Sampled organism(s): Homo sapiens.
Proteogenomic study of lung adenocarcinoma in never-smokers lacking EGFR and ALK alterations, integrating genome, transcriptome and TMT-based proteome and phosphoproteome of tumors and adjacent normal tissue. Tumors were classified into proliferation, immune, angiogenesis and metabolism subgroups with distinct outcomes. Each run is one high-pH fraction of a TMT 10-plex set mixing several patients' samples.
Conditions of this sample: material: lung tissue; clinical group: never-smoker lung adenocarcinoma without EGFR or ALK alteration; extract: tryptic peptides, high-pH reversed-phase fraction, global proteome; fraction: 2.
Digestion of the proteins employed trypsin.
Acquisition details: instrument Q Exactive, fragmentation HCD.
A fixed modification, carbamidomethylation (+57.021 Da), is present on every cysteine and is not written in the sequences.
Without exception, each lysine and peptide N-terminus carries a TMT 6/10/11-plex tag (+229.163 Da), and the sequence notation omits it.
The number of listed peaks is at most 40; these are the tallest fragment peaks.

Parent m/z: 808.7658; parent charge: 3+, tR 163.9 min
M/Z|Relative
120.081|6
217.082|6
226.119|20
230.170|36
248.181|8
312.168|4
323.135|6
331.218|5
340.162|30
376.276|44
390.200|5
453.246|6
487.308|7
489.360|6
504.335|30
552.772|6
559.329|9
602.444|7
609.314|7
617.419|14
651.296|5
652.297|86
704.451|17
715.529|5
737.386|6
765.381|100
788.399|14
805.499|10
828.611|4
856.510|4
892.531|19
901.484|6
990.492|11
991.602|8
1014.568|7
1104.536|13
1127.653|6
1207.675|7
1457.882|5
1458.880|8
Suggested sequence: CFDIPQNISEVSTSLQK (99%)
Elemental formula: C100[13C]8H176N24[15N]2O34S; Calculated mass: 2423.2772 Da; Matched intensity: 80%; Bond coverage: 13 of 16; Taxon: Homo sapiens; Precursor neutral mass: 2423.276 Da
Peak annotations:
765.381 b4
652.297 b3
376.276 y1
230.170 cleaved tag
340.162 internal-PQN
504.335 y2
226.119 internal-PQ
892.531 y6
704.451 y4
617.419 y3
1104.536 b7
990.492 b6
805.499 y5
991.602 y7
1207.675 y9
487.308 y2-NH3
737.386 a4
217.082 internal-SE
120.081 imm F
453.246 internal-IPQN
390.200 b1
Another precursor seems to contribute: TLDNDILLIK, 2+, precursor 808.51. Ions: y2 489.360, b3 559.329, y3 602.444, y4 715.529, b5 788.399, y5 828.611, b6 901.484, b7 1014.568, b8 1127.653